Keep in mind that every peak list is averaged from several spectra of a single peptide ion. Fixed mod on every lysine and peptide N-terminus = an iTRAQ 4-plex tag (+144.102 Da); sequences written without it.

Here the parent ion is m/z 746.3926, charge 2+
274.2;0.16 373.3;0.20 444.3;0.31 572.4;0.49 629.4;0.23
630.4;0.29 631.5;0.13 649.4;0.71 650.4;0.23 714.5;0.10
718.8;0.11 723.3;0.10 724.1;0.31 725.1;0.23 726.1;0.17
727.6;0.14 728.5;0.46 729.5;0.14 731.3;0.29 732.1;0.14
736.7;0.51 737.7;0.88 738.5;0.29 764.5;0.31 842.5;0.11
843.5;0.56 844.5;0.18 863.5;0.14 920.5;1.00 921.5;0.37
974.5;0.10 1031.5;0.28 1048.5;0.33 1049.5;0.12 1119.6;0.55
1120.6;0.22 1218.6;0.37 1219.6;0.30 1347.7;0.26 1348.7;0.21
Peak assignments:
ion	m/z
y2 or b1	274.2
b2	373.3
b3	444.3
b4	572.4
b5	629.4
y5	649.4
y5 isotope	650.4
b6	728.5
b6 isotope	729.5
prec-H2O++	737.7
y6	764.5
b7	843.5
b7 isotope	844.5
y7	863.5
y8	920.5
y8 isotope	921.5
b8	974.5
y9-NH3	1031.5
y9	1048.5
y9 isotope	1049.5
y10	1119.6
y10 isotope	1120.6
y11	1218.6
y11 isotope	1219.6
Interpretation: EVAQGVDMMIVR
Probability correct: 0.99
Modified residues: only the fixed ones | Formula: C60[13C]3H110N17[15N]O19S2 | Theoretical neutral mass: 1490.7707 Da | Bond coverage: 8 of 11 | Protein match: 3-isopropylmalate dehydrogenase 3, chloroplastic (IMDH3, Q9SA14) | Protein positions: 164-175 | Order not fixed by the main ion series: M9-R12

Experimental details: Sample organism: Arabidopsis thaliana. The data were collected using CID fragmentation. Fragments were measured at unit resolution, so match them within 0.5 m/z.